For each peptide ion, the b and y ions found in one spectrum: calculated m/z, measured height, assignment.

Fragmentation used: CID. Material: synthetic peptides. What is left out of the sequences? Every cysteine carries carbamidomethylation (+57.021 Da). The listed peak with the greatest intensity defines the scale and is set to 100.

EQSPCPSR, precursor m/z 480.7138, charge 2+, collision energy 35
175.119 7 y1
258.108 18 b2
260.121 1 y4(2+)
262.151 5 y2
308.647 65 y5(2+)
345.140 7 b3
352.163 26 y6(2+)
359.204 100 y3
416.193 3 y7(2+)
442.193 8 b4
519.234 8 y4
602.224 2 b5
616.287 45 y5
699.277 2 b6
703.319 21 y6
786.309 2 b7
831.378 2 y7

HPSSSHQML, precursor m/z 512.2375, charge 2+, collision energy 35
205.095 1 b4(2+)
235.119 41 b2
263.142 12 y2
308.150 2 y5(2+)
317.141 2 b6(2+)
322.151 1 b3
381.170 88 b7(2+)
391.201 7 y3
443.708 56 y8(2+)
446.690 100 b8(2+)
496.215 3 b5
528.260 3 y4
615.292 10 y5
633.274 19 b6
702.324 2 y6
761.333 16 b7
789.356 38 y7
886.409 22 y8
892.373 1 b8

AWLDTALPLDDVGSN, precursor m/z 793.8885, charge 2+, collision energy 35
258.124 1 b2
277.114 1 y3
371.208 1 b3
376.183 1 y4
486.235 2 b4
491.210 1 y5
587.282 4 b5
606.237 3 y6
658.320 18 b6
719.321 3 y7
771.404 88 b7
816.373 100 y8
868.456 1 b8
929.457 12 y9
981.540 3 b9
1000.495 3 y10
1096.567 2 b10
1101.542 4 y11
1211.594 1 b11
1216.569 2 y12
1310.663 4 b12
1329.653 1 y13
1367.684 1 b13
1454.716 1 b14

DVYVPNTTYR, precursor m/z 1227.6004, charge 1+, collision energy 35
378.166 1 b3
439.230 1 y3
477.234 1 b4
540.278 2 y4
574.287 1 b5
654.321 1 y5
688.330 1 b6
751.373 9 y6
789.378 1 b7
850.442 3 y7
890.425 1 b8
1013.505 4 y8
1053.489 1 b9
1112.573 100 y9

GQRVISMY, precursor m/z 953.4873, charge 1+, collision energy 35
313.122 2 y2
342.188 26 b3
400.154 1 y3
441.257 16 b4
513.238 5 y4
554.341 13 b5
612.306 4 y5
641.373 14 b6
768.407 17 y6
772.413 100 b7

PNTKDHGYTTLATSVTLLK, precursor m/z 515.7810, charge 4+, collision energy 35
147.113 2 y1
187.144 5 y3(2+)
212.103 5 b2
221.126 1 b4(2+)
237.668 3 y4(2+)
260.197 20 y2
278.640 1 b5(2+)
287.202 5 y5(2+)
305.144 1 b8(3+)
313.151 2 b3
330.718 9 y6(2+)
347.169 13 b6(2+)
372.509 13 b10(3+)
373.281 15 y3
375.680 8 b7(2+)
381.242 54 y7(2+)
410.203 9 b11(3+)
416.761 14 y8(2+)
433.882 45 b12(3+)
441.246 7 b4
457.212 6 b8(2+)
467.565 58 b13(3+)
473.303 8 y9(2+)
474.329 65 y4
496.576 49 b14(3+)
502.284 40 y14(3+)
523.826 21 y10(2+)
529.599 1 b15(3+)
540.626 8 y15(3+)
556.273 9 b5
558.259 74 b10(2+)
563.281 16 b16(3+)
573.397 44 y5
574.350 19 y11(2+)
583.324 9 y16(3+)
600.976 23 b17(3+)
614.801 100 b11(2+)
617.007 6 y17(3+)
638.670 29 b18(3+)
650.320 98 b12(2+)
660.429 43 y6
684.393 2 y13(2+)
693.331 5 b6
700.844 15 b13(2+)
744.360 12 b14(2+)
750.353 1 b7
752.922 1 y14(2+)
761.477 29 y7
793.894 3 b15(2+)
832.514 8 y8
874.483 1 y16(2+)
900.960 4 b17(2+)
913.416 1 b8
945.598 1 y9
982.028 1 y18(2+)
1014.464 1 b9
1115.512 1 b10

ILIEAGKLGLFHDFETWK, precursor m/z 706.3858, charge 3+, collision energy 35
227.175 7 b2
282.145 1 y4(2+)
333.192 1 y2
340.259 1 b3
363.231 1 b7(2+)
413.193 1 y6(2+)
434.240 4 y3
448.284 1 b9(2+)
469.302 3 b4
481.722 8 y7(2+)
540.339 2 b5
555.256 4 y8(2+)
563.282 1 y4
578.360 1 b11(2+)
597.361 1 b6
611.798 3 y9(2+)
640.309 4 y10(2+)
646.890 3 b12(2+)
696.851 3 y11(2+)
710.351 2 y5
725.456 1 b7
789.409 20 y13(2+)
824.928 39 y14(2+)
825.378 39 y6
838.540 2 b8
842.459 5 b15(2+)
889.449 48 y15(2+)
892.983 1 b16(2+)
895.561 2 b9
945.991 100 y16(2+)
962.437 6 y7
986.022 2 b17(2+)
1002.533 8 y17(2+)
1008.645 3 b10
1109.505 2 y8
1155.714 3 b11
1222.589 1 y9
1279.611 2 y10
1292.772 1 b12
1392.695 1 y11
1407.799 1 b13
1520.790 1 y12
1648.848 1 y14

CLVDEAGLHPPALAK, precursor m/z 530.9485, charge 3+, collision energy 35
218.150 1 y2
274.122 16 b2
298.692 1 y6(2+)
331.234 1 y3
367.221 3 y7(2+)
373.190 11 b3
402.271 1 y4
452.274 5 y9(2+)
487.793 19 y10(2+)
488.217 19 b4
498.234 11 b9(2+)
499.324 4 y5
546.761 1 b10(2+)
552.314 11 y11(2+)
596.377 14 y6
609.828 46 y12(2+)
617.260 2 b5
630.806 1 b12(2+)
659.362 100 y13(2+)
687.348 1 b13(2+)
688.297 1 b6
715.904 6 y14(2+)
733.436 3 y7
745.319 1 b7
846.520 1 y8
858.403 1 b8
903.541 1 y9
974.578 1 y10
995.461 1 b9
1103.621 1 y11
1373.688 1 b13

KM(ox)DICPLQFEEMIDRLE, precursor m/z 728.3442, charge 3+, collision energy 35
209.126 1 y3(2+)
261.145 10 y2
276.138 1 b2
323.182 1 y5(2+)
381.170 1 b6(2+)
391.165 1 b3
417.246 5 y3
437.712 2 b7(2+)
453.223 2 y7(2+)
501.741 4 b8(2+)
504.249 5 b4
517.745 1 y8(2+)
532.273 16 y4
575.275 5 b9(2+)
591.279 4 y9(2+)
639.797 7 b10(2+)
645.357 14 y5
655.308 27 y10(2+)
664.279 14 b5
704.318 9 b11(2+)
760.377 5 y12(2+)
761.332 3 b6
769.838 11 b12(2+)
776.397 6 y6
826.380 14 b13(2+)
840.392 4 y13(2+)
874.416 4 b7
883.894 5 b14(2+)
905.440 6 y7
954.448 9 y15(2+)
961.944 100 b15(2+)
1002.475 4 b8
1018.486 85 b16(2+)
1027.965 4 y16(2+)
1034.482 3 y8
1149.543 1 b9
1181.551 6 y9
1278.586 1 b10
1309.609 3 y10
1407.628 1 b11
1766.780 1 b14

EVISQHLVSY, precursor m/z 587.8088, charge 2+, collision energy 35
182.081 14 y1
229.118 6 b2
269.113 85 y2
342.202 3 b3
368.182 2 y3
404.222 1 b7(2+)
417.211 3 y7(2+)
429.234 1 b4
453.756 5 b8(2+)
473.753 15 y8(2+)
481.266 1 y4
497.272 14 b9(2+)
523.287 1 y9(2+)
557.293 1 b5
618.325 4 y5
694.352 1 b6
746.383 3 y6
807.436 5 b7
833.415 23 y7
906.504 100 b8
946.499 14 y8
993.536 11 b9
1045.568 1 y9

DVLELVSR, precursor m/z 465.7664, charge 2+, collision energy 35
175.119 4 y1
215.103 42 b2
237.655 1 y4(2+)
262.151 25 y2
302.177 1 y5(2+)
328.187 20 b3
358.719 33 y6(2+)
361.219 33 y3
408.253 1 y7(2+)
457.229 24 b4
474.303 38 y4
570.313 22 b5
603.346 50 y5
669.382 19 b6
716.430 100 y6
756.414 5 b7
815.499 1 y7

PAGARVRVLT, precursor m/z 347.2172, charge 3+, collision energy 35
120.066 1 y1
169.097 3 b2
226.119 1 b3
227.132 1 b5(2+)
233.150 1 y2
332.218 1 y3
354.717 1 b7(2+)
404.251 1 b8(2+)
407.767 1 y7(2+)
436.277 67 y8(2+)
453.257 1 b5
460.793 3 b9(2+)
471.796 100 y9(2+)
488.319 1 y4
552.325 1 b6
587.388 1 y5
708.426 1 b7
807.495 1 b8

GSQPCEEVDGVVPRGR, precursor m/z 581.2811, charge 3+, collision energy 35
175.119 1 y1
194.624 1 y3(2+)
232.140 1 y2
243.151 1 y4(2+)
273.119 2 b3
292.685 1 y5(2+)
342.219 1 y6(2+)
370.730 2 y7(2+)
388.242 1 y3
428.243 1 y8(2+)
477.778 1 y9(2+)
485.294 1 y4
530.203 1 b5
542.299 2 y10(2+)
584.363 1 y5
606.820 1 y11(2+)
659.245 1 b6
683.431 1 y6
686.836 2 y12(2+)
735.362 100 y13(2+)
740.453 1 y7
755.851 1 b14(2+)
788.288 1 b7
799.391 2 y14(2+)
855.480 1 y8
887.356 1 b8
954.548 1 y9
1002.383 1 b9
1059.405 1 b10
1083.591 1 y10
1158.473 1 b11
1257.542 1 b12

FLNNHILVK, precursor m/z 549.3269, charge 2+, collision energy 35
246.181 14 y2
261.160 15 b2
305.208 1 y5(2+)
359.265 20 y3
362.229 1 y6(2+)
370.198 1 b6(2+)
375.203 5 b3
419.251 57 y7(2+)
426.740 1 b7(2+)
472.349 18 y4
475.793 44 y8(2+)
476.274 44 b8(2+)
489.246 4 b4
609.408 18 y5
626.305 13 b5
723.451 22 y6
739.389 26 b6
837.494 100 y7
852.473 32 b7
950.578 3 y8
951.541 55 b8